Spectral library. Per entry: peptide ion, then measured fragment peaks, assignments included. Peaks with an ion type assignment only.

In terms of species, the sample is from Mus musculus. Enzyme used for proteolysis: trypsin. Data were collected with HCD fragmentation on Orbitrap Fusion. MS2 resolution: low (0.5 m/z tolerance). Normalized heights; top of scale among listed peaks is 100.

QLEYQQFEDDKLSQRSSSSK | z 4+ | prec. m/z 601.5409
<pre>
129.09,53 y1-H2O
136.06,73 immonium Y
147.16,27 y1
214.19,43 a2
225.10,28 b2-NH3
353.13,12 b3-H2O
354.19,16 b3-NH3
370.16,10 y10 3+
408.15,18 y4
490.30,17 y9 2+
538.55,46 y14 3+
596.99,89 precursor-H2O 4+
612.06,63 y11 2+
669.31,60 y12 2+
678.53,33 y17 3+
721.37,26 y18 3+
724.95,27 y13-H2O 2+
733.93,84 y13 2+
772.43,20 b6-H2O
807.46,100 y14 2+
862.60,32 y15-H2O 2+
871.54,41 y15 2+
1008.78,3 y17-NH3 2+
1017.42,5 y17 2+
1107.49,6 y10
1222.77,2 y11
</pre>
Match confidence: secure

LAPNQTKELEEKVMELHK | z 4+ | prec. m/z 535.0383
<pre>
129.15,19 y1-H2O
147.09,10 y1
157.07,37 a2
185.13,24 b2
284.12,4 y2
329.23,2 y5 2+
397.25,8 y3
489.13,31 b9-H2O 2+
498.39,3 b9 2+
628.57,8 y10 2+
651.86,100 y16 3+
657.27,14 y5
675.44,25 y17 3+
756.44,11 y6
757.34,6 y6 isotope
807.50,10 y13 2+
871.60,10 y14 2+
928.70,10 y15 2+
</pre>
Match confidence: secure

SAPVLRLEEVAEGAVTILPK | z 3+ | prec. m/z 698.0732
<pre>
129.05,42 y1-H2O
131.05,53 a2
159.03,55 b2
226.09,22 y2-H2O
244.09,93 y2
357.25,35 y3
470.38,19 y4
571.28,43 y5
572.38,20 y5 isotope
583.52,14 b11 2+
670.32,35 y6
741.35,27 y7
798.43,86 y8
870.00,25 y16 2+
927.38,51 y9
968.06,100 y18 2+
995.51,36 b9
1094.54,15 b10
1165.57,16 b11
1166.59,11 b11 isotope
1422.59,2 b14
1521.78,1 b15
</pre>
Match confidence: secure

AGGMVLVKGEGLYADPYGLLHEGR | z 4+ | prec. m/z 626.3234
<pre>
129.07,40 b2
136.09,50 immonium Y
186.09,31 b3
232.11,12 y2
317.14,15 b4
361.13,8 y3
416.28,8 b5
498.14,22 y4
499.21,8 y4 isotope
521.46,100 y9 2+
579.05,24 y10 2+
611.21,20 y5
614.41,23 y11 2+
658.98,24 y18 3+
752.53,11 y13 2+
781.29,38 y7
782.29,17 y7 isotope
944.47,7 y8
1041.45,25 y9
1112.49,5 b12
1156.49,5 y10
1227.54,3 y11
</pre>
Match confidence: secure

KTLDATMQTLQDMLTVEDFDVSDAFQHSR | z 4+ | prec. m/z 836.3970
<pre>
399.25,29 y3
474.26,31 y8 2+
495.67,58 b9 2+
527.21,32 y4
529.29,23 b5
673.97,79 y5 or b12 2+
761.12,75 b7
762.17,41 b7 isotope
776.95,97 y13 2+
876.63,80 y15 2+
933.60,89 y16 2+
947.31,100 y8
972.29,70 b9-H2O
990.31,87 b9
999.12,62 y17 2+
1056.59,71 y18 2+
1120.82,74 y19 2+
1161.41,57 y10
1227.80,17 y21 2+
1283.03,20 y22-NH3 2+ or y22-H2O 2+
1308.61,17 y11
1309.61,14 y11 isotope
1346.64,18 b12
1423.53,39 y12
1424.61,17 y12 isotope
1552.67,24 y13
1553.70,16 y13 isotope
1651.61,8 y14
</pre>
Match confidence: secure